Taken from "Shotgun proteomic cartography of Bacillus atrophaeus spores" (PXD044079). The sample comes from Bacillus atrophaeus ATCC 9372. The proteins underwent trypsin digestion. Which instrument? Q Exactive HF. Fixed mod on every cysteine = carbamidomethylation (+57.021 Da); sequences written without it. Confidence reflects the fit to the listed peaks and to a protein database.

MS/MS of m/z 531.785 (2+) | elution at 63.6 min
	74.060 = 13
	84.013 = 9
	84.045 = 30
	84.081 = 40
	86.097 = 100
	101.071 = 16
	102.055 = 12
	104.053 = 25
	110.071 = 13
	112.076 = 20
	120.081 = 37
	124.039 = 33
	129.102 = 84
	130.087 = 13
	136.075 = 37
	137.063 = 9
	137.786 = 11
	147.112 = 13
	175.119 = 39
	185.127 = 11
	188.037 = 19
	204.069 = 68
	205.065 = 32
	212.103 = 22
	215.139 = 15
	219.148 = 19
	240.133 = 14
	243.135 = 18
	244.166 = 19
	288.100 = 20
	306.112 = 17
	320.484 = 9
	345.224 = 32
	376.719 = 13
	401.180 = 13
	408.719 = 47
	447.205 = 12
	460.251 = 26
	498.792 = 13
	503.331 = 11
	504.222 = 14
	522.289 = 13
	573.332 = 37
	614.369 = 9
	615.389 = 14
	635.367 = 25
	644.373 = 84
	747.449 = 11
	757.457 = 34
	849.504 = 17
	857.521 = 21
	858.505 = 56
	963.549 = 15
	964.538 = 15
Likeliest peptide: GM[Oxidation]TLAIDAVR
Posterior probability: 99%
Alternatives: nothing close
Modified residues: oxidation on M2 | Formula: C44H79N13O15S | Theoretical neutral mass: 1061.5539 Da | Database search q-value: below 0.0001 | Protein: Pyruvate carboxylase (BATR1942_05205, A0ABM5LVT0) | Precursor neutral mass: 1061.555 Da | Stretches of unproven order: G1-M2, A8-V9
Fragment annotation:
immonium L/I 86.097
y6 644.373
y8 858.505
y1 175.119
y5 573.332
y7 757.457
y3 345.224
b2 205.065
y4 460.251
immonium M 104.053
b3-H2O 288.100
b3 306.112
immonium T 74.060
b4-H2O 401.180